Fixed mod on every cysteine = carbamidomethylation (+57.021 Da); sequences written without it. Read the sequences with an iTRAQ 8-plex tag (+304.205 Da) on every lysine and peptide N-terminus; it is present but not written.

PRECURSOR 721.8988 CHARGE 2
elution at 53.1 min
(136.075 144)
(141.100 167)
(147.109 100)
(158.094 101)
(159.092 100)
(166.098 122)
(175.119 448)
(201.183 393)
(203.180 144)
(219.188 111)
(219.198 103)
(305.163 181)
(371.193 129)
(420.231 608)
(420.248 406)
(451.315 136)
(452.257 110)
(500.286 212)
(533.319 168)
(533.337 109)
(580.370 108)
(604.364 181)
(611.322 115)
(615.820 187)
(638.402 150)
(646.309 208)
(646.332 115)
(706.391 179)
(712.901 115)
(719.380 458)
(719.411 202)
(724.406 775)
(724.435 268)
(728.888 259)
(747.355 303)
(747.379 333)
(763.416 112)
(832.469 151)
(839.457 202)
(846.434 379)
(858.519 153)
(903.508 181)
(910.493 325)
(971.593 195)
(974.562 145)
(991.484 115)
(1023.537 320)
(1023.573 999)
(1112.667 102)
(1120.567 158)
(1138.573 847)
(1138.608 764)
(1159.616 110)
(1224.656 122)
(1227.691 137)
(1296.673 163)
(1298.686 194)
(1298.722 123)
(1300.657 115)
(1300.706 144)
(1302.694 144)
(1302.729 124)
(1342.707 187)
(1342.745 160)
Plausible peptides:
1. DLADIAAFFR [0.99]
Modifications: only the fixed ones; Molecular formula: C60[13C]7H103N16[15N]O18; Monoisotopic mass: 1441.7872 Da; Intensity explained: 38%; Bonds covered: 8 of 9; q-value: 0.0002; Protein: non-specific serine/threonine protein kinase (TRIO, A0ABI7XXH6); Organism: Felis catus; Observed mass: 1441.783 Da; Stretches of unproven order: none
Peak identities:
(136.075 144) [?]
(141.100 167) [?]
(147.109 100) [?]
(158.094 101) [y1-NH3]
(159.092 100) [?]
(166.098 122) [?]
(175.119 448) [y1]
(201.183 393) [?]
(203.180 144) [?]
(219.188 111) [?]
(219.198 103) [?]
(305.163 181) [y2-NH3]
(371.193 129) [internal-ADIA]
(420.231 608) [y7++]
(420.248 406) [b1]
(451.315 136) [?]
(452.257 110) [?]
(500.286 212) [?]
(533.319 168) [b2]
(533.337 109) [?]
(580.370 108) [?]
(604.364 181) [b3]
(611.322 115) [y5]
(615.820 187) [?]
(638.402 150) [?]
(646.309 208) [?]
(646.332 115) [?]
(706.391 179) [?]
(712.901 115) [parent-H2O++]
(719.380 458) [b4]
(719.411 202) [?]
(724.406 775) [y6]
(724.435 268) [?]
(728.888 259) [?]
(747.355 303) [?]
(747.379 333) [?]
(763.416 112) [?]
(832.469 151) [b5]
(839.457 202) [y7]
(846.434 379) [?]
(858.519 153) [?]
(903.508 181) [b6]
(910.493 325) [y8]
(971.593 195) [?]
(974.562 145) [b7]
(991.484 115) [?]
(1023.537 320) [?]
(1023.573 999) [y9]
(1112.667 102) [?]
(1120.567 158) [?]
(1138.573 847) [?]
(1138.608 764) [?]
(1159.616 110) [?]
(1224.656 122) [?]
(1227.691 137) [?]
(1296.673 163) [?]
(1298.686 194) [?]
(1298.722 123) [?]
(1300.657 115) [?]
(1300.706 144) [?]
(1302.694 144) [?]
(1302.729 124) [?]
(1342.707 187) [?]
(1342.745 160) [?]

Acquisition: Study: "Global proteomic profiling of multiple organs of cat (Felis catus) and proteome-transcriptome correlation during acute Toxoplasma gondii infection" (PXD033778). Species of origin: Felis catus. Sample details: time: 7 days post-infection. Digested with trypsin. Which instrument? TripleTOF 5600.